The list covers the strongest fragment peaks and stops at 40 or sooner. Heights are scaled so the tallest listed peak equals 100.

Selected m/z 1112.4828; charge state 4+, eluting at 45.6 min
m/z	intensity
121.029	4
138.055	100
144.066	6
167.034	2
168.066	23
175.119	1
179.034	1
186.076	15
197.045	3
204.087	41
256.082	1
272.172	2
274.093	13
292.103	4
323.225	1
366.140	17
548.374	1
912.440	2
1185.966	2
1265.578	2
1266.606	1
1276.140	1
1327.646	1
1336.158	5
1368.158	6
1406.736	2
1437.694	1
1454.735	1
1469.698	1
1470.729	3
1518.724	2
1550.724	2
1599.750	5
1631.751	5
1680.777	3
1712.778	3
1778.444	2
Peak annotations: none made
Leading candidate: none found
Observed mass: 4445.902 Da

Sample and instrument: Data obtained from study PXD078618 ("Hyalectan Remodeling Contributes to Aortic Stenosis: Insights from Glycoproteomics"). This sample is of Homo sapiens origin. Sample details: material: aortic valve leaflet; extract: guanidine HCl extract, glycopeptide enriched (HILIC-Z); multiplexed groups: control valve, noncalcified and calcified regions of diseased valve, pooled reference. The peptides result from digestion with trypsin. The instrument in this experiment was Orbitrap Ascend; ions were fragmented by HCD.